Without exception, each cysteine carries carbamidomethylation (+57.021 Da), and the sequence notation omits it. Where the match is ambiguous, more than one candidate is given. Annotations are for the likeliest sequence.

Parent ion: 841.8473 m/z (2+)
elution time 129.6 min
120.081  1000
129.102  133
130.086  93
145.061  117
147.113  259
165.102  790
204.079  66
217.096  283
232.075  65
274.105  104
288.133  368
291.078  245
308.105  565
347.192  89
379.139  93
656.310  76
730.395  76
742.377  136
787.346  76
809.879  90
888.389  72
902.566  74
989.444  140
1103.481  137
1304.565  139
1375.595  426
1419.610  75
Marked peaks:
ion	m/z
F immonium	120.08
y(1)-H2O	129.10
y(1)-NH3	130.09
y(1)	147.11
int(CA-CO)	204.08
int(CA)	232.08
b(2)	308.11
b(3)	379.14
y(5)	656.31
y(6)	787.35
y(7)	888.39
y(8)	989.44
y(9)	1103.48
y(11)	1304.57
y(12)	1375.60
Proposed sequence: FCANSNTTMCSYVK, 0.90
Elemental formula: C69H107N19O24S3 | Calculated monoisotopic mass: 1681.6898 Da | Explained intensity: 58% | Cleavages seen: 8 of 13 | Precursor neutral mass: 1681.680 Da | Order not fixed by the main ion series: F1-C2, N4-S5, C10-V13

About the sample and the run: The biological source of the sample is Trichoplax sp. H2. The sample: material: whole animals. Peptides were produced with trypsin as the protease. Recorded with HCD fragmentation (instrument: Q Exactive).